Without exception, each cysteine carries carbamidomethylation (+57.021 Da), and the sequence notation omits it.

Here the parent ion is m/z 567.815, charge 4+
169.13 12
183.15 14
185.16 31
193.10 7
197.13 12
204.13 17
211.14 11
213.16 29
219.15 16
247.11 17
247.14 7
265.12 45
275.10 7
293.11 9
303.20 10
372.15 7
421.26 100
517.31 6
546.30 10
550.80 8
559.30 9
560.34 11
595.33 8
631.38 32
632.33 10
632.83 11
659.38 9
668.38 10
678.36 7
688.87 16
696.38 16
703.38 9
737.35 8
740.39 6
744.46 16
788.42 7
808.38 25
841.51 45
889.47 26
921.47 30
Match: LNRPNTPVIYSNNHVFVVGK
Confidence: probable
Mods: none
Molecular formula: C103H162N30O28
Calculated mass: 2267.2175 Da
Share of listed intensity explained: 21%
Source protein: transketolase (PSYICH_LOCUS4261, A0A9P0CRY4)
Protein positions: 477-496
Organism: Psylliodes chrysocephalus
Measured neutral mass: 2267.231 Da
Assignments: y2 204.13; y3 303.20; y10^2 550.80; b5 595.33; y6-17 631.38; y11^2 632.33; y11^2 iso1 632.83; a6 668.38; b6-18 678.36; y12^2 688.87; b6 696.38

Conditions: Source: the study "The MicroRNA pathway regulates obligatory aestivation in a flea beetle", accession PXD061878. The sample analysed here came from Psylliodes chrysocephalus. The sample: material: whole body, adult females (pool of 4). The digestion used trypsin. Data were collected with HCD fragmentation on Q Exactive.